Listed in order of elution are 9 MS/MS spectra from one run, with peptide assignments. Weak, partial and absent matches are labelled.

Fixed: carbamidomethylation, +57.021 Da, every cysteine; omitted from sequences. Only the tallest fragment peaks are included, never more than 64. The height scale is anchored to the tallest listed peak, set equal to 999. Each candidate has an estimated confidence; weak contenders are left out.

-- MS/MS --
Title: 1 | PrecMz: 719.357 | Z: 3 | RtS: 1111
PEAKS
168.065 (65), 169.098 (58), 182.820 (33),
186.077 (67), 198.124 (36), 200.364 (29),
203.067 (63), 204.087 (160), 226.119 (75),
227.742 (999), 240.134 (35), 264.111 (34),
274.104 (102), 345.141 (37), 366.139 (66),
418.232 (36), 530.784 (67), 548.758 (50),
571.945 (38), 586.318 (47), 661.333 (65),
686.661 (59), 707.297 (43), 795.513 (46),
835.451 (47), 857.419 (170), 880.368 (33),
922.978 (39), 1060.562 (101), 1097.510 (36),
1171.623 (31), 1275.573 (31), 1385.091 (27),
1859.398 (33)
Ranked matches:
1) SSHGSSKPQEAPQSVTATAASK (confidence 0.60)
2) something unlisted (confidence 0.40)
What each peak is: [(835.45, "y9"), (418.23, "y9(2+)"), (1060.56, "y11 +PQ"), (530.78, "y11(2+)"), (922.98, "y19(2+)"), (661.33, "y20(3+) +H"), (548.76, "b11(2+)")]

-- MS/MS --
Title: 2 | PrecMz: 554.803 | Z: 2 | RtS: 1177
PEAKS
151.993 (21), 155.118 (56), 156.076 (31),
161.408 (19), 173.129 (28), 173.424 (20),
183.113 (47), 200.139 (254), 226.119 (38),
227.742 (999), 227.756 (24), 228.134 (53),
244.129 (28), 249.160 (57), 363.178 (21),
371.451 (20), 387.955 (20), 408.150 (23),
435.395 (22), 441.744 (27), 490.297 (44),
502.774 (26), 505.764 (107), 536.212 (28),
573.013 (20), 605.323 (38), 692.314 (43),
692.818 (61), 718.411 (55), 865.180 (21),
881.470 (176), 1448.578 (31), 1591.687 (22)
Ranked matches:
1) NIYIDKNTK (confidence 0.99)
Modifications: none | Elemental formula: C49H81N13O16 | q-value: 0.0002
What each peak is: [(490.30, "y4"), (605.32, "y5 +D"), (718.41, "y6 +I"), (881.47, "y7 +Y"), (228.13, "b2 +NI"), (200.14, "a2")]

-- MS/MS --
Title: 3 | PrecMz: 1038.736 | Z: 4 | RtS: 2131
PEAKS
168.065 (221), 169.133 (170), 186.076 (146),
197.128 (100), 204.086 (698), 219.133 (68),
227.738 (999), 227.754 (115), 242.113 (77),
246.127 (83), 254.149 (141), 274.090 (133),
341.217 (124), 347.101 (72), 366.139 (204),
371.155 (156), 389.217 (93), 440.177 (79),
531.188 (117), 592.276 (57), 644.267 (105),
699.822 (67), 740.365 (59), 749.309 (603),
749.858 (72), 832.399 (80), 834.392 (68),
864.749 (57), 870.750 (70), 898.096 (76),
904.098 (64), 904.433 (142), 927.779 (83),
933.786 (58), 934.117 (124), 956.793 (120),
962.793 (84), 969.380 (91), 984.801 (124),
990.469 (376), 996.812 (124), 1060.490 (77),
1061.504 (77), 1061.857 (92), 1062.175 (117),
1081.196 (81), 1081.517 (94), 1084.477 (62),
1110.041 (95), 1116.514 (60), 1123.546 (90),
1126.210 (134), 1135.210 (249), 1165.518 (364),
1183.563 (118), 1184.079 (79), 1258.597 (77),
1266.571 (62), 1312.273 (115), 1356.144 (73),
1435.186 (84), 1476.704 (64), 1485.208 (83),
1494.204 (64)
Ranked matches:
1) (-17.03)-QPSIASQHHDVTNVSTPTHVVFSSSTASTPVGYPSGECIS (confidence 0.90)
Modifications: cyclisation to pyroglutamate on the N-terminus | Elemental formula: C178H271N49O64S | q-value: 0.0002
What each peak is: [(219.13, "y2 +IS"), (749.31, "y7"), (969.38, "y9 +GY"), (1165.52, "y11 +PV"), (1266.57, "y12 +T"), (1485.21, "y29(2+)"), (832.40, "b8"), (1084.48, "b10 +HD"), (1183.56, "b11 +V"), (592.28, "b11(2+)"), (699.82, "b13(2+) +TN"), (1110.04, "b21(2+)"), (740.37, "b21(3+)"), (933.79, "b27(3+)"), (962.79, "b28(3+) +S"), (1494.20, "b29(2+) +T"), (1061.86, "b31(3+) +PV"), (1135.21, "b33(3+) +GY"), (1258.60, "b37(3+)"), (1476.70, "y29-NH3(2+)"), (834.39, "b16-H2O(2+)"), (1356.14, "b26-NH3(2+)"), (1435.19, "b28-NH3(2+)"), (242.11, "int(PSG)"), (254.15, "int(PVG)"), (347.10, "int(GEC)"), (371.16, "int(PSGE)"), (531.19, "int(PSGEC)"), (644.27, "int(PSGECI)"), (934.12, "b27(3+) M+1")]

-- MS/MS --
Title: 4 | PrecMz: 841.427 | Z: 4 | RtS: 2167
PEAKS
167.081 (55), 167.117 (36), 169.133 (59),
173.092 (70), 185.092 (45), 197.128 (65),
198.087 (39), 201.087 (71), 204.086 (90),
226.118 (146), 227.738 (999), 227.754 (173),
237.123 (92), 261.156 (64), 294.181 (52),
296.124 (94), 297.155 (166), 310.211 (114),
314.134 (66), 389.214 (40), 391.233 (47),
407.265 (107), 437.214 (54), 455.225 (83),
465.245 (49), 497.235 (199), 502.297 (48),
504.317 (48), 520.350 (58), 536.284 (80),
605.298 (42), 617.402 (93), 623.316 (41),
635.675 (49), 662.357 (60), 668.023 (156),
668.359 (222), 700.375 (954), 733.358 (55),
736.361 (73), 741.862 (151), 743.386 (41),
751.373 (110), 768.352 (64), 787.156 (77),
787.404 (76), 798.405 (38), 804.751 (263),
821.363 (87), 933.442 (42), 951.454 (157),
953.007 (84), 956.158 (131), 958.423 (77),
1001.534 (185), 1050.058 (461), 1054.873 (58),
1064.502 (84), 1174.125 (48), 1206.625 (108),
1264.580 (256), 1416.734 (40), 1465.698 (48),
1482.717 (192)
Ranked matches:
1) AEPQAPAASQPSEPPPVLIPSINIHSENTENK (confidence 0.90)
Modifications: none | Elemental formula: C146H232N40O51 | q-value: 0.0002
What each peak is: [(261.16, "y2 +NK"), (821.36, "y7"), (958.42, "y8 +H"), (1482.72, "y13"), (741.86, "y13(2+)"), (798.41, "y14(2+) +I"), (953.01, "y17(2+) +PVL"), (635.68, "y17(3+)"), (1001.53, "y18(2+) +P"), (668.02, "y18(3+)"), (1050.06, "y19(2+) +P"), (700.38, "y19(3+)"), (743.39, "y20(3+) +E"), (1206.63, "y22(2+) +PS"), (804.75, "y22(3+)"), (956.16, "y27(3+)"), (1054.87, "y30(3+) +PQA"), (201.09, "b2 +AE"), (497.24, "b5 +PQA"), (736.36, "b8 +PAA"), (951.45, "b10 +SQ"), (1264.58, "b13 +PSE"), (237.12, "y4-H2O(2+)"), (1465.70, "y13-NH3"), (933.44, "b10-H2O"), (173.09, "a2"), (167.08, "int(PS-H2O)"), (169.13, "int(PV-CO)"), (185.09, "int(PS)"), (197.13, "int(PV)"), (226.12, "int(PQ)"), (294.18, "int(PPV)"), (296.12, "int(PSE-H2O)"), (297.16, "int(PQA)"), (310.21, "int(PVL)"), (314.13, "int(PSE)"), (391.23, "int(PPPV)"), (407.27, "int(PPVL)"), (455.23, "int(PAASQ)"), (465.25, "int(PQAPA)"), (504.32, "int(PPPVL)"), (520.35, "int(PPVLI)"), (536.28, "int(PQAPAA)"), (617.40, "int(PPPVLI)"), (662.36, "int(PSINIH)"), (668.36, "y18(3+) M+1")]

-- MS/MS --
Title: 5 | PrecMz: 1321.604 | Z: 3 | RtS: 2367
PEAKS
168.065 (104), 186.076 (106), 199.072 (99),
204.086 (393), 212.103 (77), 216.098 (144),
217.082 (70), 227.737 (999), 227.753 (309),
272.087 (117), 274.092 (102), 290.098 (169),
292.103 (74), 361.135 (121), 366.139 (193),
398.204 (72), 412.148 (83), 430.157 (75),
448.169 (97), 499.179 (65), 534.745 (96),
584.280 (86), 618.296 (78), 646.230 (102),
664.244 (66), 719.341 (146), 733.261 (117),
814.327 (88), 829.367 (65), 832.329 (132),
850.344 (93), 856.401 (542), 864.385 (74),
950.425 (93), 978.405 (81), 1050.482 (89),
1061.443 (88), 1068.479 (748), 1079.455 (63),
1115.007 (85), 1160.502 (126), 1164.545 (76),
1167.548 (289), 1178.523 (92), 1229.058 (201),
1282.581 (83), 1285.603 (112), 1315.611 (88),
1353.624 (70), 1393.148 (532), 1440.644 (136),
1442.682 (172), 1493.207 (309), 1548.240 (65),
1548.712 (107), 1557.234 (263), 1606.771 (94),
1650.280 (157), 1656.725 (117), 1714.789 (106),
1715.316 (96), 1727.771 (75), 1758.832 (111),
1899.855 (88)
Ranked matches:
1) SSDASSESVQTVSQIEVESLTAASESADVPDHTNANSGR (confidence 0.99)
Modifications: none | Elemental formula: C158H256N48O71 | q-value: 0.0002
What each peak is: [(618.30, "y6"), (719.34, "y7 +T"), (856.40, "y8 +H"), (1068.48, "y10 +PD"), (534.75, "y10(2+)"), (1167.55, "y11 +V"), (584.28, "y11(2+)"), (1282.58, "y12 +D"), (1353.62, "y13 +A"), (1440.64, "y14 +S"), (1656.73, "y16 +SE"), (1727.77, "y17 +A"), (864.39, "y17(2+)"), (1899.86, "y19 +TA"), (950.43, "y19(2+)"), (1050.48, "y21(2+) +SL"), (1115.01, "y22(2+) +E"), (1164.55, "y23(2+) +V"), (1229.06, "y24(2+) +E"), (1285.60, "y25(2+) +I"), (1393.15, "y27(2+) +SQ"), (1442.68, "y28(2+) +V"), (1493.21, "y29(2+) +T"), (1557.23, "y30(2+) +Q"), (1606.77, "y31(2+) +V"), (1650.28, "y32(2+) +S"), (1714.79, "y33(2+) +E"), (290.10, "b3 +SSD"), (361.14, "b4 +A"), (448.17, "b5 +S"), (664.24, "b7 +SE"), (850.34, "b9 +SV"), (978.41, "b10 +Q"), (1079.46, "b11 +T"), (1178.52, "b12 +V"), (1548.24, "y30-H2O(2+)"), (1548.71, "y30-NH3(2+)"), (272.09, "b3-H2O"), (430.16, "b5-H2O"), (646.23, "b7-H2O"), (733.26, "b8-H2O"), (832.33, "b9-H2O"), (1061.44, "b11-H2O"), (1160.50, "b12-H2O"), (1315.61, "precursor-H2O(3+)"), (199.07, "int(SE-H2O)"), (216.10, "int(SQ)"), (217.08, "int(SE)")]

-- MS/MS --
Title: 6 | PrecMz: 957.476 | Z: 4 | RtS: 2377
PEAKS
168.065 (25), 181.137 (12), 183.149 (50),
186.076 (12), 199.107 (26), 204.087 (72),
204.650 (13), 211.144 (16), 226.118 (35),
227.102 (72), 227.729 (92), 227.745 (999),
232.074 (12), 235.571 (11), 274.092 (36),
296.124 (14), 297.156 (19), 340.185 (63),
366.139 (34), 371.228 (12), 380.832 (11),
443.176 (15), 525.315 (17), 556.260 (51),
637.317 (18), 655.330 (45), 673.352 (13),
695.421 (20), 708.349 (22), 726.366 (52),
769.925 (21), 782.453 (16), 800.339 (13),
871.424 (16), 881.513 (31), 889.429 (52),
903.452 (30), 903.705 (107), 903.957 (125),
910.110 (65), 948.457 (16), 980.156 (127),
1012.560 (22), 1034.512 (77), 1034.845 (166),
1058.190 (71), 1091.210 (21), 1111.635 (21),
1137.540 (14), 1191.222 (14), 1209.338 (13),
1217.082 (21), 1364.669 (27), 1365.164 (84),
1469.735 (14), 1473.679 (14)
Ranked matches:
1) DTPELVAYPLPQASSSYMHGGSPSGSVVMVSGLHQLK (confidence 0.90)
Modifications: none | Elemental formula: C168H264N44O54S2 | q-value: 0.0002
What each peak is: [(525.32, "y4"), (695.42, "y6 +GL"), (782.45, "y7 +S"), (881.51, "y8 +V"), (1012.56, "y9 +M"), (1111.64, "y10 +V"), (769.93, "y15(2+)"), (1364.67, "y27(2+)"), (910.11, "y27(3+)"), (1469.74, "y29(2+) +PL"), (980.16, "y29(3+)"), (1034.51, "y30(3+) +Y"), (1058.19, "y31(3+) +A"), (1091.21, "y32(3+) +V"), (903.45, "y35(4+) +PEL"), (443.18, "b4"), (556.26, "b5 +L"), (655.33, "b6 +V"), (726.37, "b7 +A"), (889.43, "b8 +Y"), (1473.68, "b29(2+)"), (371.23, "y3-NH3"), (296.12, "b3-H2O"), (637.32, "b6-H2O"), (708.35, "b7-H2O"), (871.42, "b8-H2O"), (297.16, "int(PQA)"), (340.19, "int(PEL)"), (673.35, "int(PELVAY)"), (903.71, "y35(4+) M+1"), (903.96, "y35(4+) M+2"), (1034.85, "y30(3+) M+1"), (1365.16, "y27(2+) M+1")]

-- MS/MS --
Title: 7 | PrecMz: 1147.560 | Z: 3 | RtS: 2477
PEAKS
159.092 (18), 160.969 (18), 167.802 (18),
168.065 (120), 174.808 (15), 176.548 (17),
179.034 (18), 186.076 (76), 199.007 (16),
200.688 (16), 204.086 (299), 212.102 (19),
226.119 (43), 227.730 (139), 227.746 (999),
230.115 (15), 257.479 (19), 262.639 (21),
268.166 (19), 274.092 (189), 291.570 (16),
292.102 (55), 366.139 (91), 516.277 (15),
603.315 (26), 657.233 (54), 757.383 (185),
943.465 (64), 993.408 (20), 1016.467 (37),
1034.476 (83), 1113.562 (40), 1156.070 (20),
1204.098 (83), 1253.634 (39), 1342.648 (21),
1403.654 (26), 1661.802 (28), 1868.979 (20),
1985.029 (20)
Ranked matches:
1) SEPGSQTTFVPQPLGAGQESESLGLWPGSGPNTK (confidence 0.60)
2) something unlisted (confidence 0.40)
What each peak is: [(516.28, "y5"), (603.32, "y6 +S"), (757.38, "y8 +PG"), (943.47, "y9 +W"), (1113.56, "y11 +GL"), (1204.10, "y24(2+)"), (1253.63, "y25(2+) +V"), (1034.48, "b10"), (1016.47, "b10-H2O"), (159.09, "imm. W")]

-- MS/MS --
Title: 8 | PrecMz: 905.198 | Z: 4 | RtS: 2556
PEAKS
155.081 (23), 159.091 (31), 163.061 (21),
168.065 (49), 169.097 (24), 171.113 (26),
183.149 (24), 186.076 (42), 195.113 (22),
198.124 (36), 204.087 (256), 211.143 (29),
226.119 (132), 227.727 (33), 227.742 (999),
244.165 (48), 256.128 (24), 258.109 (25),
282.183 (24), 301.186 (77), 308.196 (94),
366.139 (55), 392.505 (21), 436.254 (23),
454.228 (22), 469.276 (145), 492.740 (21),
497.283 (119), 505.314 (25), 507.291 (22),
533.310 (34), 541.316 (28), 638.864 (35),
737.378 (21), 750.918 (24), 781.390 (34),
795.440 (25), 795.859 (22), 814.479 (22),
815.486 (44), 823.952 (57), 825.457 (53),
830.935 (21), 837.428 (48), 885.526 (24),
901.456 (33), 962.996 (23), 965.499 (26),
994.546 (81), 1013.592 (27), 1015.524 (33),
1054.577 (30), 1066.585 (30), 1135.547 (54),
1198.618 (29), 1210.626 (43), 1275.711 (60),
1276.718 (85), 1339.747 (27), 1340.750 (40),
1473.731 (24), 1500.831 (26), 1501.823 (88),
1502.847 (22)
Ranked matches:
1) GSGSSEMIASQPASWLVQQLSPQIPQSQHPNAEK (confidence 0.60)
2) something unlisted (confidence 0.40)
What each peak is: [(1135.55, "y10"), (1473.73, "y13 +PQI"), (737.38, "y13(2+)"), (837.43, "y15(2+) +LS"), (901.46, "y16(2+) +Q"), (965.50, "y17(2+) +Q"), (159.09, "imm. W")]

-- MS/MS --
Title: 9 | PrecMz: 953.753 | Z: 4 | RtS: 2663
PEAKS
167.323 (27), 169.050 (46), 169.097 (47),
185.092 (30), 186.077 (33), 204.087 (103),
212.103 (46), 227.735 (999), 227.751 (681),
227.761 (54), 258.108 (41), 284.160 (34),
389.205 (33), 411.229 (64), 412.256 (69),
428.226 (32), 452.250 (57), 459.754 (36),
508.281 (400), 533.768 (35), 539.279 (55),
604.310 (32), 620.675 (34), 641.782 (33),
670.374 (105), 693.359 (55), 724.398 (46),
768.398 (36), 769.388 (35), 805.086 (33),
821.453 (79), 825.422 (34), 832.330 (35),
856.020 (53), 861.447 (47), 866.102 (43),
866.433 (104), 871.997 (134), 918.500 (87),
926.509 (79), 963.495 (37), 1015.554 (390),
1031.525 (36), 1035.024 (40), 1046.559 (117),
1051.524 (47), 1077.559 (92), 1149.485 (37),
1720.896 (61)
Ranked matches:
1) TSSLPAIPNPFPELAGGAPGSPPSVAPSSLPPPPSQPPAK (confidence 0.60)
2) something unlisted (confidence 0.40)
What each peak is: [(412.26, "y4"), (724.40, "y7 +PSQ"), (821.45, "y8 +P"), (411.23, "y8(2+)"), (918.50, "y9 +P"), (459.75, "y9(2+)"), (1015.55, "y10 +P"), (508.28, "y10(2+)"), (1046.56, "y22(2+)"), (389.21, "b4"), (670.37, "b7 +PAI"), (1720.90, "b18"), (258.11, "b3-H2O"), (539.28, "b6-H2O"), (284.16, "int(PSV)"), (452.25, "int(PPSVA)"), (604.31, "int(PPPPSQ)")]

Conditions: Digestion protease: trypsin. The peptide ions were fragmented by HCD.